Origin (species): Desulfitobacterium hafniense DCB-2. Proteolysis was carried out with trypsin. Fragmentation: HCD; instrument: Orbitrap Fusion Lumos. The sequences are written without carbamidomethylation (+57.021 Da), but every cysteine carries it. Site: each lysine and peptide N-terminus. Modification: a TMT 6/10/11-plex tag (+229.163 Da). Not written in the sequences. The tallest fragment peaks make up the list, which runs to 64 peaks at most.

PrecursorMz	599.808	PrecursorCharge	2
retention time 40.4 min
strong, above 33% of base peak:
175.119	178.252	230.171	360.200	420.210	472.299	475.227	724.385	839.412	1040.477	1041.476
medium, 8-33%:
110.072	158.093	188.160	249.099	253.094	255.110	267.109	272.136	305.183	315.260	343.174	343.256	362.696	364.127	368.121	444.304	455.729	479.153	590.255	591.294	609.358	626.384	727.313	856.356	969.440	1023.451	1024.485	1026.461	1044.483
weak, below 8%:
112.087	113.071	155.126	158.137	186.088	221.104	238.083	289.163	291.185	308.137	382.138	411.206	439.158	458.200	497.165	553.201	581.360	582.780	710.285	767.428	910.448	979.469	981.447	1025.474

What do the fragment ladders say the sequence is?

The precursor ion at m/z 599.808 carries charge 2+, so its neutral mass is 1197.601 Da.

y-ion ladder, read starting at the C-terminus, from H2O plus a proton (19.018):
y1 175.119: +156.101 = R
y2 289.163: +114.044 = N
y3 360.200: +71.037 = A
y4 475.227: +115.027 = D
y5 590.255: +115.028 = D
y6 727.313: +137.058 = H
y7 856.356: +129.043 = E
The gap from the last y ion to the whole peptide (MH+) is 342.25, which corresponds to L/I with the terminal +229.16

b ions in order from the N-terminus, measured from a proton (1.007):
b1 343.256: +342.249 = L/I with the terminal +229.16
b2 472.299: +129.043 = E
b3 609.358: +137.059 = H
b4 724.385: +115.027 = D
b5 839.412: +115.027 = D
b6 910.448: +71.036 = A
b7 1024.485: +114.037 = N
Last b ion to MH+ minus water: 156.11 = R

The assignment is LEHDDANR, and calculation gives its mass as 1197.594 Da. Telling L from I takes more than these masses.

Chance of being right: 99%
Identified fragments: 175.119 -> y1+, 289.163 -> y2+, 360.200 -> y3+, 475.227 -> y4+, 590.255 -> y5+, 727.313 -> y6+, 856.356 -> y7+, 343.256 -> b1+, 472.299 -> b2+, 609.358 -> b3+, 724.385 -> b4+, 362.696 -> b4++, 839.412 -> b5+, 420.210 -> b5++, 910.448 -> b6+, 455.729 -> b6++, 1024.485 -> b7+, 158.093 -> y1-NH3+, 272.136 -> y2-NH3+, 343.174 -> y3-NH3+, 458.200 -> y4-NH3+, 710.285 -> y6-NH3+, 411.206 -> b5-H2O++, 315.260 -> a1+, 444.304 -> a2+, 581.360 -> a3+, 591.294 -> parent-NH3++, 186.088 -> int AN, 249.099 -> int EH-H2O, 253.094 -> int HD, 267.109 -> int EH, 364.127 -> int EHD-H2O, 368.121 -> int HDD, 382.138 -> int EHD, 439.158 -> int HDDA, 497.165 -> int EHDD, 110.072 -> imm. H, 112.087 -> imm. R-NH3, 230.171 -> whole tag